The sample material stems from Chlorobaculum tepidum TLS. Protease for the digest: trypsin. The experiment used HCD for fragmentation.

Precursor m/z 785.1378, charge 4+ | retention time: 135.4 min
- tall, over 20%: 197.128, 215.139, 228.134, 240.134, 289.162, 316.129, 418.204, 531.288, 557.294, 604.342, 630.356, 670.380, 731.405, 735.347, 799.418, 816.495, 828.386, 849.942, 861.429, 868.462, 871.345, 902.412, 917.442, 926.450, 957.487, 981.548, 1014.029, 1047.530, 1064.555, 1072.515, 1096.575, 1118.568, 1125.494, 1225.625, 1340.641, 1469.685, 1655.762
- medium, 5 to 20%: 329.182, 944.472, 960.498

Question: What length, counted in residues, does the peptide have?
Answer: Residue count: 27.

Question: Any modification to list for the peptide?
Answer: No, none to report.

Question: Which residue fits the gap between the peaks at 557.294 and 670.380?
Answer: Gap: 113.086 | Match: leucine or isoleucine (L/I) | Residue mass: 113.084

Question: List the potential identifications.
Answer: AVEKEIESGELTPVWEDEDIHTVIENR
Confidence: 99%

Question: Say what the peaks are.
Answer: 197.128 (internal PV); 215.139 (internal LT); 289.162 (y2+); 316.129 (internal WE); 418.204 (y3+); 531.288 (y4+); 557.294 (b5+); 630.356 (y5+); 670.380 (b6+); 731.405 (y6+); 735.347 (y12++); 799.418 (b7+); 828.386 (y13++); 868.462 (y7+); 917.442 (y15-H2O++); 926.450 (y15++); 981.548 (y8+); 1072.515 (b10+); 1096.575 (y9+); 1225.625 (y10+); 1340.641 (y11+); 1469.685 (y12+); 1655.762 (y13+)